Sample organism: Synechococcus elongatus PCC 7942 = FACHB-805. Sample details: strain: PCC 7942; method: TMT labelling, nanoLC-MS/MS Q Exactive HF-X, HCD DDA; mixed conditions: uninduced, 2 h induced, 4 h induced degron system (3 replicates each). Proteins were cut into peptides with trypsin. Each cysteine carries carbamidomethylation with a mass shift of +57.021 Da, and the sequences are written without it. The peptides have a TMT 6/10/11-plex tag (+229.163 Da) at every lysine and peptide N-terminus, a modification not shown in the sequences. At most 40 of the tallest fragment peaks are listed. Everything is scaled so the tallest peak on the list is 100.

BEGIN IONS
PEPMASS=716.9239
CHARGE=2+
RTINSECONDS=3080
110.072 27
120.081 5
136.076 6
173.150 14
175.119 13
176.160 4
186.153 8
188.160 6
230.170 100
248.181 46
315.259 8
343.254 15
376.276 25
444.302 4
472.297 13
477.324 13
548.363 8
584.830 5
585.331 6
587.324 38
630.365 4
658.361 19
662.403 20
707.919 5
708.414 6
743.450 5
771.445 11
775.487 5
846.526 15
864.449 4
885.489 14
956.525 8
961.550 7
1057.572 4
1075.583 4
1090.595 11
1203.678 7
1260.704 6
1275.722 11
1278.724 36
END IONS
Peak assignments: {"y1 +K": 376.276, "y2 +T": 477.324, "y3 +A": 548.363, "y4 +N": 662.403, "y5 +I": 775.487, "y6 +A": 846.526, "y7 +D": 961.550, "y8 +E": 1090.595, "b1 +L": 343.254, "b2 +E": 472.297, "b3 +D": 587.324, "b4 +A": 658.361, "b5 +I": 771.445, "b6 +N": 885.489, "b7 +A": 956.525, "b8 +T": 1057.572, "a1": 315.259, "a2": 444.302, "a4": 630.365, "a5": 743.450, "prec-H2O++": 707.919, "prec-NH3++": 708.414, "cleaved tag": 230.170}
Top hit: LEDAINATK (confident, 99%)
Precursor mass error: -0.4 ppm
Bond coverage: 8 of 8
Order not shown by the fragments: none